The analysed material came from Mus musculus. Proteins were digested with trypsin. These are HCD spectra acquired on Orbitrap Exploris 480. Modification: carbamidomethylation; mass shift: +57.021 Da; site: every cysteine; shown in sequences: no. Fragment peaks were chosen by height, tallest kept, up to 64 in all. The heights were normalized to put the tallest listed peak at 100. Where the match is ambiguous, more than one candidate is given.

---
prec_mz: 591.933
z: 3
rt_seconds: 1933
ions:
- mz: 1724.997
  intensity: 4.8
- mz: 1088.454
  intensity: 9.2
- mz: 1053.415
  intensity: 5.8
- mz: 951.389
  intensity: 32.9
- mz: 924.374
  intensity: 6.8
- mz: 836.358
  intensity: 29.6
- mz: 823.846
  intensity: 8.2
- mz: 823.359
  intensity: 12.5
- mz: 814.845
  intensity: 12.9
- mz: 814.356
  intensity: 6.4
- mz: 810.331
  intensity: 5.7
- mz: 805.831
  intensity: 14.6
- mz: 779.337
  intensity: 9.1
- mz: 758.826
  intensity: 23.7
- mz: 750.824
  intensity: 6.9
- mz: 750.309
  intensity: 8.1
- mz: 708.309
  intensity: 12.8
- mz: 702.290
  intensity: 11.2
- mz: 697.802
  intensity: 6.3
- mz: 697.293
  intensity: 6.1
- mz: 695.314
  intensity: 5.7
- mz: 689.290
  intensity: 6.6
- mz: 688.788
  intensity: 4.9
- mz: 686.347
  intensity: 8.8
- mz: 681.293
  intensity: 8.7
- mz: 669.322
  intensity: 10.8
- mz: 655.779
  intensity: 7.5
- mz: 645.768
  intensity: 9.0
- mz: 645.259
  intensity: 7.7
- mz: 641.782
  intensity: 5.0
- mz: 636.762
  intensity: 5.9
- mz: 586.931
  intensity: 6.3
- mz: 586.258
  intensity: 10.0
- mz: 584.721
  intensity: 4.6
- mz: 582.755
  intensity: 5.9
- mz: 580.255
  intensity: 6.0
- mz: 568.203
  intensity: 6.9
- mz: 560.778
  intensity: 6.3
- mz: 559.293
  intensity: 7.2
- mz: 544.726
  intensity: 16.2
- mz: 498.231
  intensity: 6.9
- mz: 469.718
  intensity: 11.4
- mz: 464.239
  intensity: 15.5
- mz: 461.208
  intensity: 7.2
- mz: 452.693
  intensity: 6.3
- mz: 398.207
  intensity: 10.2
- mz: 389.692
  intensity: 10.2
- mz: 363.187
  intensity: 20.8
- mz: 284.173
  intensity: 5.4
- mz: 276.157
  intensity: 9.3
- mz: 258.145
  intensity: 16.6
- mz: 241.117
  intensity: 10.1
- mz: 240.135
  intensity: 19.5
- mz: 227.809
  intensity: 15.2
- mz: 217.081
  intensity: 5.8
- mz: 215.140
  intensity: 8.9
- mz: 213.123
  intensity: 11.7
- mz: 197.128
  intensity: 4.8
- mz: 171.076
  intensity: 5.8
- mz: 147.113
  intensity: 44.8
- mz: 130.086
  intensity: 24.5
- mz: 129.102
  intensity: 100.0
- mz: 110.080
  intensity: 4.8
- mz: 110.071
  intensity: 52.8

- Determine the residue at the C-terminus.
  K = lysine.

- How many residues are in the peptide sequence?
  Residue count: 16.

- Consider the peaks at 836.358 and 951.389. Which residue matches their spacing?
  The step is 115.031; aspartate (D) has residue mass 115.027 and matches it.

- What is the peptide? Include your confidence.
  KELNSNHDGADETSEK
Assignment confidence: 99%
Also possible: -

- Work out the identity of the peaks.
  110.071 (immonium H), 129.102 (y1-H2O), 130.086 (y1-NH3), 147.113 (y1), 217.081 (internal SE), 240.135 (b2-H2O), 241.117 (b2-NH3), 258.145 (b2), 276.157 (y2), 363.187 (y3), 461.208 (b8-NH3 2+), 464.239 (y4), 469.718 (b8 2+), 498.231 (b9 2+), 544.726 (y10 2+), 582.755 (b11-NH3 2+), 586.258 (parent-NH3 3+), 636.762 (y12-NH3 2+), 645.259 (y12 2+), 655.779 (b12 2+), 669.322 (b6-NH3), 686.347 (b6), 697.293 (b13-H2O 2+), 697.802 (b13-NH3 2+), 702.290 (y13 2+), 708.309 (y6), 750.309 (y14-NH3 2+), 758.826 (y14 2+), 779.337 (y7), 805.831 (b15-NH3 2+), 814.356 (b15 2+), 814.845 (y15-NH3 2+), 823.359 (y15 2+), 836.358 (y8), 951.389 (y9), 1088.454 (y10)

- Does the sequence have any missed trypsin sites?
  1 found, after K1.

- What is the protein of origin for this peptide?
  Isoform 2 of Protein SET (Set, Q9EQU5-2), residues 11 to 26.

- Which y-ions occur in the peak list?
  y1, y2, y3, y4, y6, y7, y8, y9, y10, y12, y13, y14 and y15.

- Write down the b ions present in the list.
  b2, b6, b8, b9, b12 and b15.